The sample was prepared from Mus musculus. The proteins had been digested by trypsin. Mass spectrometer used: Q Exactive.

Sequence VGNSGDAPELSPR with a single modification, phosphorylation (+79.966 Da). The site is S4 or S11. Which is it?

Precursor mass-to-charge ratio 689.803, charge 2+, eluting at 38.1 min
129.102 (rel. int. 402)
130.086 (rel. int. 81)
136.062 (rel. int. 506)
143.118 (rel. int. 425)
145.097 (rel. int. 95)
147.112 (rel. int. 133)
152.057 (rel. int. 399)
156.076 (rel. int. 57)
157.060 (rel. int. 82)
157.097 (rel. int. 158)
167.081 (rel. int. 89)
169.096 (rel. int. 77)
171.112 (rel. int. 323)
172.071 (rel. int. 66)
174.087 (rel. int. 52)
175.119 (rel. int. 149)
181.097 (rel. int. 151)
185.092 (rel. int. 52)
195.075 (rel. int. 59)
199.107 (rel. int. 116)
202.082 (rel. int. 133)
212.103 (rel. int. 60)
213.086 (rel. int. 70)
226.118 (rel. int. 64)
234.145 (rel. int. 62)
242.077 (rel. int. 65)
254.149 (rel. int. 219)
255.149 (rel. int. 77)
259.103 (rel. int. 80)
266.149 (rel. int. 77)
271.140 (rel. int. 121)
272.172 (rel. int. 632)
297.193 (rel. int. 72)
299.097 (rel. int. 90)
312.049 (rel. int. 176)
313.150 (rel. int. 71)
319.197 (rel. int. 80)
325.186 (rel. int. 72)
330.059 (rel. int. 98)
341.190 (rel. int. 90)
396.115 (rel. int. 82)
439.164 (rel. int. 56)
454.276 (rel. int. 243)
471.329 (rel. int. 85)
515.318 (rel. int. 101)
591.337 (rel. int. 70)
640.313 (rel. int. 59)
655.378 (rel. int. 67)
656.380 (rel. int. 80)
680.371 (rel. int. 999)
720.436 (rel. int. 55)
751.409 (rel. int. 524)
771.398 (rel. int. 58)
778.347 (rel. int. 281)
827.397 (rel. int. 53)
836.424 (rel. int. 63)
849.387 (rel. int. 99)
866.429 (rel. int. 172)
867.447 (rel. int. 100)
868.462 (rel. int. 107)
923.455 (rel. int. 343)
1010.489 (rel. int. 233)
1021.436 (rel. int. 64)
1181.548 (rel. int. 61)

The site turns out to be S11: VGNSGDAPELS[Phospho]PR. With the modification on S11 there is a fit to y6 at 778.347, y7 at 849.387 and y9 at 1021.436; with it on S4 there is not.

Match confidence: 99%
Peak assignments:
  129.102 a2
  157.097 b2
  169.096 AP internal
  172.071 GN internal
  174.087 NS-CO internal
  175.119 y1
  202.082 NS internal
  259.103 GNS internal
  271.140 b3
  272.172 y2
  341.190 y3-H3PO4
  454.276 y4-H3PO4
  680.371 y6-H3PO4
  751.409 y7-H3PO4
  778.347 y6
  849.387 y7
  866.429 y8-H3PO4
  923.455 y9-H3PO4
  1010.489 y10-H3PO4
  1021.436 y9
  1181.548 y12-H3PO4